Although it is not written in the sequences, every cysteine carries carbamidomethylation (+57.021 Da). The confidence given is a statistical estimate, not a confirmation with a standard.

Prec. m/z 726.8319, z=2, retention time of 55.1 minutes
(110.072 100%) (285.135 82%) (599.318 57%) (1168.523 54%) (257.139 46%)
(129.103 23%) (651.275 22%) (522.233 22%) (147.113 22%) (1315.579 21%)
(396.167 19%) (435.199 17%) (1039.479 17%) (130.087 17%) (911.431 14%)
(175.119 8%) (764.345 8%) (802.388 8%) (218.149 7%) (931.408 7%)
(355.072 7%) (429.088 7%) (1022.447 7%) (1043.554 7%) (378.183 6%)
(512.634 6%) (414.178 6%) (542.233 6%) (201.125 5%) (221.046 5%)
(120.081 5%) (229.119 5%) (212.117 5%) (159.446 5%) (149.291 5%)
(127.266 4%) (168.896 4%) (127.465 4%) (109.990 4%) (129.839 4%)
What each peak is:
* 110.072 = imm. H
* 285.135 = b(2)
* 1168.523 = y(10)
* 257.139 = a(2)
* 129.103 = y(1)-H2O
* 651.275 = y(6)
* 522.233 = y(5)
* 147.113 = y(1)
* 1315.579 = y(11)
* 396.167 = b(3)-H2O
* 435.199 = y(4)
* 1039.479 = y(9)
* 130.087 = y(1)-NH3
* 911.431 = y(8)
* 802.388 = b(6)
* 218.149 = y(2)
* 1022.447 = y(9)-NH3
* 378.183 = y(3)
* 414.178 = b(3)
* 542.233 = b(4)
* 201.125 = y(2)-NH3
* 120.081 = imm. F
First choice: HFEQFIESGCAK, probability 99%
PTMs: only the fixed ones
Molecular formula: C64H93N17O20S
Matched intensity: 78%
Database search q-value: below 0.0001
From protein: Bifunctional chorismate mutase/prephenate dehydratase (pheA, P0A9J9)
Measured neutral mass: 1451.649 Da

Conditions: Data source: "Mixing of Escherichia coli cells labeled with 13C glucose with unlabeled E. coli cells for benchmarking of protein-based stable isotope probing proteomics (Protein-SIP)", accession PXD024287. Taxonomy: Escherichia coli. Benchmark for protein-based stable isotope probing (Protein-SIP) algorithms. Escherichia coli was grown to near-complete labeling on M9 glucose in which 1% or 10% of the glucose was single-carbon (13C2) or fully labeled (13C1-6) 13C glucose, in triplicate cultures. Labeled cells were then mixed with unlabeled cells at fixed ratios (50% to 99% unlabeled) to test quantification of partial labeling. Recorded for this sample: strain: K-12; material: cell pellet; medium: M9 minimal medium with glucose. Digestion: trypsin. The mass spectrometer used was Q Exactive Plus, with HCD as the fragmentation method.